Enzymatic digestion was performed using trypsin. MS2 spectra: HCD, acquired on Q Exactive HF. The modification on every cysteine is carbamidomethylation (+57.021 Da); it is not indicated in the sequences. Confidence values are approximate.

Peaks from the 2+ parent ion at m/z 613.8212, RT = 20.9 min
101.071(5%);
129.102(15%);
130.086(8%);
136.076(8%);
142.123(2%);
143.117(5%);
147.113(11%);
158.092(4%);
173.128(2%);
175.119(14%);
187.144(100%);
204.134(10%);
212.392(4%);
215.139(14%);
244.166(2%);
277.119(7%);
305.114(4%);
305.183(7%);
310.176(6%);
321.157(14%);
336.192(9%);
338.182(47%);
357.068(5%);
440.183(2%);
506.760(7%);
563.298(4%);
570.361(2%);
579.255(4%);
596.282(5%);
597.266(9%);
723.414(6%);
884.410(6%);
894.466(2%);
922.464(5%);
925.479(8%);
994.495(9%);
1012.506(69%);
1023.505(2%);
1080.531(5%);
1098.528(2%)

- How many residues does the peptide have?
  Peptide length = 11 residues.

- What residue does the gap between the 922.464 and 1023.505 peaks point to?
  Here the gap is 101.041, a match for threonine (T) with its residue mass of 101.048.

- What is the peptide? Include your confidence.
  TISSDRVYTGK (confidence 99%)

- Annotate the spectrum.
  y1-H2O	129.102
y1-NH3	130.086
immonium Y	136.076
y1	147.113
a2	187.144
y2	204.134
b2	215.139
y3	305.183
y9 2+	506.760
y10 2+	563.298
y6	723.414
a8	894.466
b8	922.464
y8	925.479
y9-H2O	994.495
y9	1012.506
b9	1023.505
b10	1080.531

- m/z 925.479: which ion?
  m/z 925.479 is assigned as y8, that is, the last 8 residues (SDRVYTGK), charge 1+.

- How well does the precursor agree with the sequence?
  Since the calculated m/z is 613.8224, the error works out to -2.0 ppm.

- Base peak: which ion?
  What appears at m/z 187.144 is a2, namely the first 2 residues (TI), charge 1+, minus CO.